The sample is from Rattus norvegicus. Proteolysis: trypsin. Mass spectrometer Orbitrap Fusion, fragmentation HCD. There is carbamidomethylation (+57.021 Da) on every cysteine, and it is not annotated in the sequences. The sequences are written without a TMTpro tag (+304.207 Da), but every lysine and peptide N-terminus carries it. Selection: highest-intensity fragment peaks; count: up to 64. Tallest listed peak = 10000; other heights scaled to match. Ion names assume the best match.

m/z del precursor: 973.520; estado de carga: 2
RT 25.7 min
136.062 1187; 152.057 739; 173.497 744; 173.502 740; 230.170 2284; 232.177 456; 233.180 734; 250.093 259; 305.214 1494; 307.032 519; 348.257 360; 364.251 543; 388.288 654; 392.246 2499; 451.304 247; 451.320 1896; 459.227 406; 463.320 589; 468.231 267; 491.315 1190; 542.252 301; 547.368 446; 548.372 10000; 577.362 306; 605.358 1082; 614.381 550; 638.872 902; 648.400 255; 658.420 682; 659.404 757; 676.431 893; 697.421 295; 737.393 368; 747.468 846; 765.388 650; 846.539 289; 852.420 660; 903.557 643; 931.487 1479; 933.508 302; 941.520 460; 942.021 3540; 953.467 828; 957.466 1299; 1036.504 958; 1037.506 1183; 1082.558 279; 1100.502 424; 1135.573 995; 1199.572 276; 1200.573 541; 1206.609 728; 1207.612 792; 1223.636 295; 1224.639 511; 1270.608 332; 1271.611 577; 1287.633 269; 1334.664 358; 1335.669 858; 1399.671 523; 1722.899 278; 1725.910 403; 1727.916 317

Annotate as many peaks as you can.
y_1 +K at 451.320, y_2 +P at 548.372, y_3 +Q at 676.431, y_4 +A at 747.468, y_5 +V at 846.539, b_1 +S at 392.246, b_2 +V at 491.315, b_3 +N at 605.358, b_4 +C at 765.388, b_5 +S at 852.420, b_6 +T at 953.467, b_7 +M(ox) at 1100.502, b_8 +V at 1199.572, b_9 +A at 1270.608, y_3-H2O at 658.420, y_3-NH3 at 659.404, b_7-CH4SO at 1036.504, b_8-CH4SO at 1135.573, b_9-CH4SO at 1206.609, b_10-CH4SO at 1334.664, a_1 at 364.251, a_2 at 463.320, a_3 at 577.362, a_4 at 737.393, precursor-CH4SO++ at 941.520, tag ion at 305.214, b_7-CH4SO iso1 at 1037.506, b_9-CH4SO iso1 at 1207.612

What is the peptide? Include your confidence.
SVNCSTM(ox)VAQPK
Estimated probability: 99%